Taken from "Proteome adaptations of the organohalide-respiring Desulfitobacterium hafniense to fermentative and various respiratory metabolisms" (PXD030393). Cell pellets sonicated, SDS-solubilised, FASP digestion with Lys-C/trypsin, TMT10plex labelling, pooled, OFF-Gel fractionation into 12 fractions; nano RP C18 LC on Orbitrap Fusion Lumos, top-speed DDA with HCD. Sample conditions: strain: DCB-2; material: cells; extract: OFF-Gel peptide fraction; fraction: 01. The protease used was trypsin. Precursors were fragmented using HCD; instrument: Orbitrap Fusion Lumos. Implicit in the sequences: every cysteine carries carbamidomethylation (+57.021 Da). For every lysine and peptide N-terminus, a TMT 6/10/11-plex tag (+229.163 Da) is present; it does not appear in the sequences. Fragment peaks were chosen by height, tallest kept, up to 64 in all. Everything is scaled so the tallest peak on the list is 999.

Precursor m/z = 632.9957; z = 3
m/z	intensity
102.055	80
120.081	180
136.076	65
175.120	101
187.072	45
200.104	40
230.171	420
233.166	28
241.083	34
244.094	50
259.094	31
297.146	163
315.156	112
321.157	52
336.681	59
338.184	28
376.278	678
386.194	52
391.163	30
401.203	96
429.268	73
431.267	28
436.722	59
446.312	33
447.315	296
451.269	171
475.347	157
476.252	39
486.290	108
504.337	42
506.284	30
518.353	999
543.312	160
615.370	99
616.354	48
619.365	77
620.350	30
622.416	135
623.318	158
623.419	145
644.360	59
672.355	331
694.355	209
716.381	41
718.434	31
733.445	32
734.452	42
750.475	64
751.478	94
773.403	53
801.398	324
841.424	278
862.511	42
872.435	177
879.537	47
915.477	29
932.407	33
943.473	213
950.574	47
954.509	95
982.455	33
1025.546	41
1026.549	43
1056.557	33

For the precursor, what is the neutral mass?
Multiplying (m/z − 1.00728) by 3 gives a neutral mass of 1895.965 Da.

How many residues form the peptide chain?
17 amino acid residues.

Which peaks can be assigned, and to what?
- 230.171: tag ion
- 672.355: b6+
- 801.398: b7+
- 841.424: y7+
- 943.473: b9+
- 694.355: y6+
- 120.081: imm F
- 872.435: b8+
- 451.269: y3+
- 543.312: b5+
- 623.318: y5+
- 486.290: b4+
- 175.120: y1+
- 954.509: y8+
- 102.055: imm E
- 429.268: b3+
- 136.076: imm Y
- 644.360: a6+
- 773.403: a7+
- 321.157: y2-NH3+
- 244.094: internal-GGE
- 1026.549: y9+ M+1
- 1025.546: y9+
- 1056.557: b10+
- 391.163: internal-FAGD
- 915.477: a9+
- 338.184: y2+

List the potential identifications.
* AGAGGEEAALFAGDLYR (0.99)

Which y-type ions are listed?
y1, y2, y3, y5, y6, y7, y8 and y9.